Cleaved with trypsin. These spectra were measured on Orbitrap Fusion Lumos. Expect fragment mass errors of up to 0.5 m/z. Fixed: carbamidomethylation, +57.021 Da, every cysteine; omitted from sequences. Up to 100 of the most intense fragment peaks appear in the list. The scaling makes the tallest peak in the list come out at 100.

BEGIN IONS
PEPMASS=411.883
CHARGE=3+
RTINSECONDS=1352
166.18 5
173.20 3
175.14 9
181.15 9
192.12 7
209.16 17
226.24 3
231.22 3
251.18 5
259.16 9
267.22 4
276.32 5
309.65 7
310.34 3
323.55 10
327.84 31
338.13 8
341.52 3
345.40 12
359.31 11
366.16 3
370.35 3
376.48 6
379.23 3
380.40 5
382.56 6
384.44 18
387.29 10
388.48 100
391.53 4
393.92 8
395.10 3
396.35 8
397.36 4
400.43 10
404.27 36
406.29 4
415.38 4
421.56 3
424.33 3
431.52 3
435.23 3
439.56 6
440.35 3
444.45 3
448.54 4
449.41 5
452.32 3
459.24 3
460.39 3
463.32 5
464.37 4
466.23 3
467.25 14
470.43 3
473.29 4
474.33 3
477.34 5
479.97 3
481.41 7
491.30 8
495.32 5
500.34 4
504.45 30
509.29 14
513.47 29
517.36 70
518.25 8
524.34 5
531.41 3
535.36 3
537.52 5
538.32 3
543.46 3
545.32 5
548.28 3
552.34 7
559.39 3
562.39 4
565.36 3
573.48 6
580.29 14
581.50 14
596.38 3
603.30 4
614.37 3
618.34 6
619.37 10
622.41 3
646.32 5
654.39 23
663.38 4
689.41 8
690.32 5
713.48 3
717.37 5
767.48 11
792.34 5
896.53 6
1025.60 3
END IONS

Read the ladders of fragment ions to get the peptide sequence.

The precursor is at m/z 411.883, its charge is 3+, and its neutral mass is 1232.627 Da.

We read the y series from the C-terminus, starting from water plus a proton (19.018):
y1 175.14: +156.12 = R
y3 404.27: +229.13 = perhaps D + N, or K/Q + T (order unknown)
y4 517.36: +113.09 = L/I
y5 654.39: +137.03 = H
y6 767.48: +113.09 = L/I
y7 896.53: +129.05 = E
y8 1025.60: +129.07 = E
Beyond the last y ion, up to the whole peptide (MH+): 208.03 = perhaps A + H (order unknown)

b series from the N-terminal end, starting value H+ (1.007):
b2 209.16: +208.15 = perhaps A + H (order unknown)
b3 338.13: +128.97 = E
b4 467.25: +129.12 = E
b5 580.29: +113.04 = L/I
b6 717.37: +137.08 = H

These singly charged ions give only part of the sequence: (208.15 Da)EELHL(229.13 Da)R. Read L as L or I.

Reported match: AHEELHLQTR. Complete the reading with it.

Gap 208.15 -> AH (208.096)
Gap 229.13 -> QT (229.106)
Its calculated mass is 1232.626 Da, and the precursor gives 1232.627.

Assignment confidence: 0.99
Ion assignments: y9+++ 388.48 | y4 517.36 | y3 404.27 | y5++ 327.84 | y8-H2O++ 504.45 | y8++ 513.47 | y5 654.39 | y6++ 384.44 | b2 209.16 | b4 467.25 | b5 580.29 | b6++ 359.31 | y6 767.48 | y3-NH3 387.29 | a2 181.15 | y2-NH3 or y4++ 259.16 | y1 175.14 | b3 338.13 | y4 M+1 518.25 | y7 896.53 | b6 717.37 | y4-NH3 500.34 | y8 1025.60